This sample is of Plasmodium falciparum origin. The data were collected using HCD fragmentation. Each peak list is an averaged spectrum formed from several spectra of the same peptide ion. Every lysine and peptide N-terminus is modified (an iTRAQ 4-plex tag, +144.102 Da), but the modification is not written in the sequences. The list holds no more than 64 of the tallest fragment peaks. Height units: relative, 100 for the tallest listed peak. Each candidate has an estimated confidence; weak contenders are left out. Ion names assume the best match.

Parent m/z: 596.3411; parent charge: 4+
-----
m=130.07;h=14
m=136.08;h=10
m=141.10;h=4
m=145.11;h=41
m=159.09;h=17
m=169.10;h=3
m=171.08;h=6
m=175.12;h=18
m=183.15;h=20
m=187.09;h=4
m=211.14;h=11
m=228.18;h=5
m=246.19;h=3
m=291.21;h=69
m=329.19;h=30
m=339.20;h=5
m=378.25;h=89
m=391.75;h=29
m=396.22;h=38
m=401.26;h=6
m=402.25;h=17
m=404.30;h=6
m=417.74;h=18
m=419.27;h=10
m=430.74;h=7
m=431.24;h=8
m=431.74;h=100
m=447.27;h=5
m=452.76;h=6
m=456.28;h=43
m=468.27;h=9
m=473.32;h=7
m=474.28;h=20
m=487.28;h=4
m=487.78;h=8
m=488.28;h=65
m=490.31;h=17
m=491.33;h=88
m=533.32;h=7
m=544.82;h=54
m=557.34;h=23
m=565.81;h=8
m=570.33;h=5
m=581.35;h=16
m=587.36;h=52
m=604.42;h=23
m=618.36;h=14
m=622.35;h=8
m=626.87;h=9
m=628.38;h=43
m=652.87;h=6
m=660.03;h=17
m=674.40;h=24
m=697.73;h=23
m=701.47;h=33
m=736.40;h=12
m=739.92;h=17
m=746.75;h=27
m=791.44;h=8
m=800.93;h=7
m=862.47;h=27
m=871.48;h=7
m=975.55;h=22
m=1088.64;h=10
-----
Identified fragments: 291.21 y1 +K | 378.25 y2 +S | 491.33 y3 +L | 604.42 y4 +L | 701.47 y5 +P | 339.20 b3 2+ +KME | 791.44 b4 +N | 396.22 b4 2+ | 862.47 b5 +A | 431.74 b5 2+ | 975.55 b6 +I | 488.28 b6 2+ | 1088.64 b7 +L | 544.82 b7 2+ | 618.36 b8 2+ +F | 473.32 y3-H2O | 565.81 y10-NH3 2+ | 652.87 b9-H2O 2+ | 183.15 int. PL-CO | 211.14 int. PL | 145.11 cleaved tag
Putative peptide: KMENAILFSGTSNPLLSK
Conf.: firm
Modifications: only the fixed ones
Molecular formula: C98[13C]9H180N25[15N]3O30S
Calculated monoisotopic mass: 2381.3354 Da
Matched intensity: 54%
Backbone bonds with an ion: 11 of 17